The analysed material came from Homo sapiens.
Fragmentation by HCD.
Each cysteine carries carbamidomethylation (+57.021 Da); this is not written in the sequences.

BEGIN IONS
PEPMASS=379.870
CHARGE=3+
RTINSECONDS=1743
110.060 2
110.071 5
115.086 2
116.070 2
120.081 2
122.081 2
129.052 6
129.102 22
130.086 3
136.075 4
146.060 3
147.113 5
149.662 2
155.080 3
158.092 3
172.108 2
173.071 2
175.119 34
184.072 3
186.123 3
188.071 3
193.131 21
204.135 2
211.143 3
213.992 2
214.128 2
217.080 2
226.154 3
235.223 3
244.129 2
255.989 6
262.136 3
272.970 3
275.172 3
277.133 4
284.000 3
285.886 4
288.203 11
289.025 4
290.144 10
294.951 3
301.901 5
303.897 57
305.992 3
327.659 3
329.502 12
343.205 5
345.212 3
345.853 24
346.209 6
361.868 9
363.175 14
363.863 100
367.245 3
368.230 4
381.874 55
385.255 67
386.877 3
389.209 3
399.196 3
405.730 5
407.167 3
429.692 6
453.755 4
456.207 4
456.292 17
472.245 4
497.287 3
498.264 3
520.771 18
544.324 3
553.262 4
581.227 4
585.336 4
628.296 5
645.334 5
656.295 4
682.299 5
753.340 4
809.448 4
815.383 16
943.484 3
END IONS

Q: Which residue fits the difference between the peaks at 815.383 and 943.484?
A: A residue mass of 128.095, that of lysine (K), matches the observed gap of 128.101.

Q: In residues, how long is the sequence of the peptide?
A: It contains 10 residues.

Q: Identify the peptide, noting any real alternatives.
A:
#1 PPKDDEAPLR (confidence 90%)

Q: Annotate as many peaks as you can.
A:
* 385.255 = y(3)
* 175.119 = y(1)
* 193.131 = y(3)²⁺
* 520.771 = y(9)²⁺
* 456.292 = y(4)
* 815.383 = y(7)
* 288.203 = y(2)
* 682.299 = b(6)
* 753.340 = b(7)
* 456.207 = int(PKDD)
* 277.133 = b(5)²⁺
* 585.336 = y(5)
* 553.262 = b(5)
* 472.245 = y(8)²⁺
* 368.230 = y(3)-NH3
* 367.245 = y(3)-H2O
* 943.484 = y(8)
* 399.196 = y(7)-H2O²⁺
* 158.092 = y(1)-NH3